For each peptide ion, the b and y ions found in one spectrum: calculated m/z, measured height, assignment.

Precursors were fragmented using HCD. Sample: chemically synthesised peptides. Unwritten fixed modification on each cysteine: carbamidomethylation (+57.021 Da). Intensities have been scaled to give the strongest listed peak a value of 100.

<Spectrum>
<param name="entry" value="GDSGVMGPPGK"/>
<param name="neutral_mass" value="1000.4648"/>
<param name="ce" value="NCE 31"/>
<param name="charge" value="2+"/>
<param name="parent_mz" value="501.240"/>
<mz>147.113 173.056 204.134 228.134 260.088 293.655 301.187 317.109 343.189 398.240 416.178 455.261 547.218 586.302 604.240 685.370 742.392 829.424</mz>
<height>8 12 10 1 6 1 18 7 1 48 10 64 1 100 1 15 26 17</height>
<assignment>"y1" "b2" "y2" "y5++" "b3" "y6++" "y3" "b4" "y7++" "y4" "b5" "y5" "b6" "y6" "b7" "y7" "y8" "y9"</assignment>
</Spectrum>

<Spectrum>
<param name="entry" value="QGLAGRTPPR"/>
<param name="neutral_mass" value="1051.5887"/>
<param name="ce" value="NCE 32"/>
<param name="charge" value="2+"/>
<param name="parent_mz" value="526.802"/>
<mz>175.119 186.087 272.172 299.171 369.224 462.772 470.272 583.331 684.379 878.484 924.537</mz>
<height>100 32 19 35 94 20 59 21 32 26 13</height>
<assignment>"y1" "b2" "y2" "b3" "y3" "y9++" "y4" "b6" "b7" "b9" "y9"</assignment>
</Spectrum>

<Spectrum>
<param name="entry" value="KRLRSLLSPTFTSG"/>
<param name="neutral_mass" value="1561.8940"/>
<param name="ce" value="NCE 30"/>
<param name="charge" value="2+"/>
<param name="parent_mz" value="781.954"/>
<mz>163.071 264.119 285.203 411.187 477.814 526.340 554.389 576.864 609.288 650.398 696.320 717.907 744.438 809.404 867.589 1278.705</mz>
<height>28 26 27 16 22 12 22 55 69 100 31 50 38 15 15 23</height>
<assignment>"y2" "y3" "b2" "y4" "b8++" "b9++" "b4" "b10++" "y6" "b11++" "y7" "y13++" "b13++" "y8" "b7" "y12"</assignment>
</Spectrum>

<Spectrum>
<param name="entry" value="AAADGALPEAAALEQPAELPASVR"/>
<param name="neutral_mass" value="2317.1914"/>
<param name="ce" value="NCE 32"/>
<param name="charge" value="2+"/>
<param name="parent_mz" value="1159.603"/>
<mz>143.081 175.119 214.119 274.187 329.146 361.219 386.167 432.257 457.204 529.309 570.288 642.393 655.359 667.341 771.436 796.384 842.473 867.421 874.963 931.505 938.458 939.526 995.534 1009.495 1067.584 1122.579 1196.627 1251.622 1309.711 1379.680 1380.748 1451.785 1522.822 1651.865 1748.918 1862.002 1933.039</mz>
<height>7 14 7 4 2 8 26 4 30 77 26 39 4 2 8 9 5 8 9 2 7 100 1 4 37 2 38 1 30 1 32 24 15 5 89 5 1</height>
<assignment>"b2" "y1" "b3" "y2" "b4" "y3" "b5" "y4" "b6" "y5" "b7" "y6" "y12++" "b8" "y7" "b9" "y8" "b10" "y17++" "y18++" "b11" "y9" "y20++" "b12" "y10" "b13" "y11" "b14" "y12" "b15" "y13" "y14" "y15" "y16" "y17" "y18" "y19"</assignment>
</Spectrum>

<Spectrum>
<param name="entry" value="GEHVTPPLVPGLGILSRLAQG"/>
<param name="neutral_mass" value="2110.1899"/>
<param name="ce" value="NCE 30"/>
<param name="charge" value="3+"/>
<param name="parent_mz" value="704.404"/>
<mz>187.071 204.098 212.103 275.135 311.153 324.130 359.680 388.219 416.222 423.199 465.756 524.246 542.793 544.320 591.354 599.335 621.299 627.846 631.352 640.888 684.388 744.436 794.483 831.436 857.520 862.496 914.542 919.038 930.504 954.557 1027.626 1084.647 1181.700 1197.663 1254.684</mz>
<height>19 22 2 7 6 24 24 3 8 24 9 73 3 13 94 5 6 6 46 5 3 72 5 51 18 2 84 2 100 10 11 25 49 2 3</height>
<assignment>"b2" "y2" "b4++" "y3" "b6++" "b3" "b7++" "y4" "b8++" "b4" "b9++" "b5" "b11++" "y5" "y12++" "b12++" "b6" "b13++" "y6" "y13++" "b14++" "y7" "y16++" "b8" "y8" "b17++" "y9" "b18++" "b9" "b19++" "y10" "y11" "y12" "b12" "b13"</assignment>
</Spectrum>